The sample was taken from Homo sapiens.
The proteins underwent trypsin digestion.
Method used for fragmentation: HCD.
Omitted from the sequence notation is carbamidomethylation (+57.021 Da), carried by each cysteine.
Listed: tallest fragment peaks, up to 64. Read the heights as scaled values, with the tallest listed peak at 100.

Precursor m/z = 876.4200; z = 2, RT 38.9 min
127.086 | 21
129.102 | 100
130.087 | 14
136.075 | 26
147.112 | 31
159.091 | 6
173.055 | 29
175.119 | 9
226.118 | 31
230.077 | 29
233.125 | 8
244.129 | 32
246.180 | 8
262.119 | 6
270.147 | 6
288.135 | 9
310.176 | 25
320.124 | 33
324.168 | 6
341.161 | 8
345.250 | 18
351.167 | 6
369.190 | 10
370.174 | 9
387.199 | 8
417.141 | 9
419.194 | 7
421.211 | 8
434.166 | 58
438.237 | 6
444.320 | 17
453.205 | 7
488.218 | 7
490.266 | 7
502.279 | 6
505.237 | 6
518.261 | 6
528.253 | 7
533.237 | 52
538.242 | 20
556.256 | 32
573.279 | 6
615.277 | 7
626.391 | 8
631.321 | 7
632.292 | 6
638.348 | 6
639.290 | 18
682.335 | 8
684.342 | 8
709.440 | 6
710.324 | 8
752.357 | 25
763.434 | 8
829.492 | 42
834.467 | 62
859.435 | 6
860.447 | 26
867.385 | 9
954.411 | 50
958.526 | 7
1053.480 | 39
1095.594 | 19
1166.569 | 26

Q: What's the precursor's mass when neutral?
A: 1750.825 Da, where the mass equals 2 times (m/z − 1.00728).

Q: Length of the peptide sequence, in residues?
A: Residues: 15.

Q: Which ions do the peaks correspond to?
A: 147.112 is y1 | 310.176 is y2 | 438.237 is y3 | 752.357 is y6 | 867.385 is y7 | 954.411 is y8 | 1053.480 is y9 | 1166.569 is y10 | 173.055 is b1 | 230.077 is b2 | 129.102 is y1-H2O | 130.087 is y1-NH3 | 421.211 is y3-NH3 | 682.335 is b6-NH3 | 136.075 is immonium Y

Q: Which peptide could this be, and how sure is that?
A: [+43.0058]-EGLDKLVSDANEQYK
Confidence in the match: probable, 90%

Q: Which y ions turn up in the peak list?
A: y1, y2, y3, y6, y7, y8, y9 and y10.

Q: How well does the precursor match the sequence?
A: The expected m/z is 876.4260, making the error -6.8 ppm.